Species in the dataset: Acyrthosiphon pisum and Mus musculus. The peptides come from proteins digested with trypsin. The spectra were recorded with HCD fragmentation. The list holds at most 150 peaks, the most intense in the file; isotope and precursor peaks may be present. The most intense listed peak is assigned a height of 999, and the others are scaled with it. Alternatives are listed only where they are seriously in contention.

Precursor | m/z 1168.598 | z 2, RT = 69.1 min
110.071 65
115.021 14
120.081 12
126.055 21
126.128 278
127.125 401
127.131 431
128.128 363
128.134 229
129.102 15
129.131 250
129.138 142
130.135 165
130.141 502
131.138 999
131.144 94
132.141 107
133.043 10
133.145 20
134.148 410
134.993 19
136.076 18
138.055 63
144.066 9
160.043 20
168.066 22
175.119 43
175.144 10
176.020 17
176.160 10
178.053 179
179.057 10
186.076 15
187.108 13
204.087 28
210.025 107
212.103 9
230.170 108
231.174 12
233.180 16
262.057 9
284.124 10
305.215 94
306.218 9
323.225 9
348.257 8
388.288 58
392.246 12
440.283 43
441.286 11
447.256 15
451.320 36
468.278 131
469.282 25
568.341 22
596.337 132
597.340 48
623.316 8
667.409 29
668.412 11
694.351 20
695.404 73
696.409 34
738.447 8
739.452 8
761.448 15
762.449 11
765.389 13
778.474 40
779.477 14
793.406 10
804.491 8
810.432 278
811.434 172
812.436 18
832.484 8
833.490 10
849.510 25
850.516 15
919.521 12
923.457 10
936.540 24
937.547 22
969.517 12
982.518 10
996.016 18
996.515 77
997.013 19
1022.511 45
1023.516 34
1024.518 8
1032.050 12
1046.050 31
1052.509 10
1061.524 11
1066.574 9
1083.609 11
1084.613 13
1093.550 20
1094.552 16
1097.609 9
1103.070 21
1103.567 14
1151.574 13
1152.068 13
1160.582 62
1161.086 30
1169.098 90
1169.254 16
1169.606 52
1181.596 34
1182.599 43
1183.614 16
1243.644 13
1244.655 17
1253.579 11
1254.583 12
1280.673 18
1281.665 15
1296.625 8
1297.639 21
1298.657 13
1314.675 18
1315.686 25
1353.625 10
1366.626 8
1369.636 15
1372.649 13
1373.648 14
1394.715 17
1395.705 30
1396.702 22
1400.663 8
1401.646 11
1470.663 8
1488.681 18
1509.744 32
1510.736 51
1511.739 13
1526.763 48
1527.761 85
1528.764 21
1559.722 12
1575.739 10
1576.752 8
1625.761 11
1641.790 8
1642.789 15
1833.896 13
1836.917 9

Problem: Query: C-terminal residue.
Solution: Residue: asparagine (N).

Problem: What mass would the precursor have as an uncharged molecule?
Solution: By the relation M = (m/z − 1.00728) × 2, M is 2335.181 Da.

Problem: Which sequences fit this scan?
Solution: (+304.21)-YQVDPDAC(+57.02)FSAK(+304.21)VNN [99%]

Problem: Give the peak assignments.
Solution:
- tag reporter, 131.138
- tag reporter, 130.141
- tag reporter, 127.131
- tag reporter, 134.148
- tag reporter, 127.125
- tag reporter, 128.128
- tag reporter, 126.128
- b4, 810.432
- tag reporter, 129.131
- tag reporter, 128.134
- b4+i, 811.434
- tag reporter, 130.135
- tag reporter, 129.138
- b2, 596.337
- b1, 468.278
- tag reporter, 132.141
- cleaved tag, 305.215
- tag reporter, 131.144
- y11+i, 1527.761
- b3, 695.404
- y11-NH3+i, 1510.736
- b2+i, 597.340
- y11, 1526.763
- b6, 1022.511
- a1, 440.283
- y4, 778.474
- b6+i, 1023.516
- b3+i, 696.409
- y11-NH3, 1509.744
- a3, 667.409
- y5, 849.510
- b1+i, 469.282
- y9+i, 1315.686
- y6, 936.540
- y6+i, 937.547
- a2, 568.341
- y11+2i, 1528.764
- b7, 1093.550
- tag reporter, 133.145
- b12²⁺, 996.016
- Imm-Y, 136.076
- b4+2i, 812.436
- y9, 1314.675
- y8+i, 1244.655
- b7+i, 1094.552
- y4-NH3, 761.448
- y5+i, 850.516
- y12+i, 1642.789
- y4+i, 779.477
- y8, 1243.644
- y7+i, 1084.613
- y11-NH3+2i, 1511.739
- Imm-F, 120.081
- b8+i, 1254.583
- y6-NH3, 919.521
- b8, 1253.579
- a1+i, 441.286
- y7, 1083.609
- y4-NH3+i, 762.449
- a3+i, 668.412
- Imm-C(cam), 133.043
- int. PDA, 284.124
- b4-NH3, 793.406
- cleaved tag+i, 306.218
- int. FSAK(+304.21), 738.447
- b6+2i, 1024.518
- y12, 1641.790
- b10-NH3, 1470.663
- int. FSAK(+304.21)+i, 739.452
- y5-NH3, 832.484

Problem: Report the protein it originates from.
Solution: Non-selective voltage-gated ion channel VDAC1 (Vdac1, Q60932, Mus musculus), residues 238 to 252.

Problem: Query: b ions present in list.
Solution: b1, b2, b3, b4, b6, b7, b8 and b12.

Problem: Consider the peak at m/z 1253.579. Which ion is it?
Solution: The peak at m/z 1253.579 belongs to b8, i.e. the first 8 residues (YQVDPDAC), charge 1+.

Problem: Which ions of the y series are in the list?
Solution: y4, y5, y6, y7, y8, y9, y11 and y12.